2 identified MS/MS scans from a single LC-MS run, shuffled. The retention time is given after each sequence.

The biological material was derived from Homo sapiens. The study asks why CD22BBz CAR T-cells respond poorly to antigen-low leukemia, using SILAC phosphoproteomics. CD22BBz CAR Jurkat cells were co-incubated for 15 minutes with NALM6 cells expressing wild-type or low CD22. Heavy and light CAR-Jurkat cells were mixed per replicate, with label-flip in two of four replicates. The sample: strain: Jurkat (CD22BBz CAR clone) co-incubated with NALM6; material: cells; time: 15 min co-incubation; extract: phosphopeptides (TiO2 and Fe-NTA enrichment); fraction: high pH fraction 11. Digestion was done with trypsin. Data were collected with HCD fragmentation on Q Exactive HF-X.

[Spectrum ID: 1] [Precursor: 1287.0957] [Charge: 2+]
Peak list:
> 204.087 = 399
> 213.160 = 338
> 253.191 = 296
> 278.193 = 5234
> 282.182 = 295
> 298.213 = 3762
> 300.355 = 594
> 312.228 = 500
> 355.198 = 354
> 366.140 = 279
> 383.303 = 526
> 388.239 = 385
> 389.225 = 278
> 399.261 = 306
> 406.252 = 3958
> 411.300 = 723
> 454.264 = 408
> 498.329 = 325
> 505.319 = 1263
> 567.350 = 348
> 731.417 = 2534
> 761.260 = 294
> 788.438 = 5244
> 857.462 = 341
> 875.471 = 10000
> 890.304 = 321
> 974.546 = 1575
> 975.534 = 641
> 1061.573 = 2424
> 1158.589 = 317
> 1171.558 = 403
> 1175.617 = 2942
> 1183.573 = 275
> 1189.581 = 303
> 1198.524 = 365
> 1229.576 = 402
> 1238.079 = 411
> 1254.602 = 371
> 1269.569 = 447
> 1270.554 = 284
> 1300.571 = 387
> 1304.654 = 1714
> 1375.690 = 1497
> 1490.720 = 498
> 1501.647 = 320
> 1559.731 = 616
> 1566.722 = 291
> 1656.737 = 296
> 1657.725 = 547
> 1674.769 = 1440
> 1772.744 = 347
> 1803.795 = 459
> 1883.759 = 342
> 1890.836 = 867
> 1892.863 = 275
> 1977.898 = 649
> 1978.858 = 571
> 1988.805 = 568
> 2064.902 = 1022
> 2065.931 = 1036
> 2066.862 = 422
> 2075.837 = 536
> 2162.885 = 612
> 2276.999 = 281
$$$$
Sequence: VVVISSSEDS(+79.97)DAENSVSGPEVQPR(+6.02)
Estimated confidence: 0.99
Could also be: none close
Peak assignments:
  278.193 y2
  406.252 y3
  505.319 y4
  731.417 y6
  788.438 y7
  875.471 y8
  974.546 y9
  1061.573 y10
  1175.617 y11
  1304.654 y12
  1375.690 y13
  1490.720 y14
  1657.725 y15
  1772.744 y16
  1988.805 y18
  2075.837 y19
  2162.885 y20
  298.213 b3
  411.300 b4
  498.329 b5
  388.239 y3-18
  389.225 y3-17
  857.462 y8-18
  1158.589 y11-17
  1559.731 y15-98
  1674.769 y16-98
  1803.795 y17-98
  1883.759 y17-18
  1890.836 y18-98
  1977.898 y19-98
  2064.902 y20-98
  567.350 b6-18
  1171.558 b12-98
  383.303 a4
  213.160 VI internal
  312.228 VVI internal
  399.261 VVIS internal
Eluted at 74.2 min

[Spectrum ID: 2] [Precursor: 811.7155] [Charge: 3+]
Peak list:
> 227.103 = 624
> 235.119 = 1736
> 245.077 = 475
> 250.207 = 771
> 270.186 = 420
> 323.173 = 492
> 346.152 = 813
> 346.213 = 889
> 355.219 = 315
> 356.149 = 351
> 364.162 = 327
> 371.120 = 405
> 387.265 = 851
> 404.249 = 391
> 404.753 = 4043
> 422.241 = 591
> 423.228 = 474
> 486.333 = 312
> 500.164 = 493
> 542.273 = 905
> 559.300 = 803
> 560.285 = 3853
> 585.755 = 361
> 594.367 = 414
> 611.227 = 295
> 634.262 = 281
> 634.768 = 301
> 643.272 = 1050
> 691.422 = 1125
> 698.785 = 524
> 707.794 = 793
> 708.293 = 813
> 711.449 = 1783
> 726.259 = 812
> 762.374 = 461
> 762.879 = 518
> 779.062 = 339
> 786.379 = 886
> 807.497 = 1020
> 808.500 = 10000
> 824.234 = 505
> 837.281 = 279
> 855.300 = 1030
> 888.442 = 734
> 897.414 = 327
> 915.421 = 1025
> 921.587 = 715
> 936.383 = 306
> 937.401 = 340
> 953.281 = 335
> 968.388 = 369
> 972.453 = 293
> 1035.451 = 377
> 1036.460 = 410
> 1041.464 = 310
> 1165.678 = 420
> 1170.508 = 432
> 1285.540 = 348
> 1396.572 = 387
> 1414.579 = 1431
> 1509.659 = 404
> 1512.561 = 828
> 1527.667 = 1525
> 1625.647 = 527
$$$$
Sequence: HPEPVPEEGS(+79.97)EDELPPQVHK(+4.03)V
Estimated confidence: 0.99
Could also be: none close
Peak assignments:
  250.207 y2
  387.265 y3
  486.333 y4
  711.449 y6
  808.500 y7
  404.753 y7^2
  921.587 y8
  235.119 b2
  364.162 b3
  560.285 b5
  786.379 b7
  915.421 b8
  972.453 b9
  1512.561 b13
  1625.647 b14
  888.442 y16-98^2
  346.152 b3-18
  542.273 b5-18
  897.414 b8-18
  1041.464 b10-98
  1170.508 b11-98
  585.755 b11-98^2
  1285.540 b12-98
  643.272 b12-98^2
  1414.579 b13-98
  707.794 b13-98^2
  1527.667 b14-98
  779.062 p-98^3
  227.103 PE internal
  245.077 ED internal
  270.186 HK(+4.03) internal
  323.173 PPQ internal
  356.149 PEE internal
  422.241 PPQV internal
  423.228 PEPV internal
  559.300 PPQVH internal
  594.367 PQVHK(+4.03) internal
  691.422 PPQVHK(+4.03) internal
  708.293 b13-98^2 iso1
Eluted at 63.5 min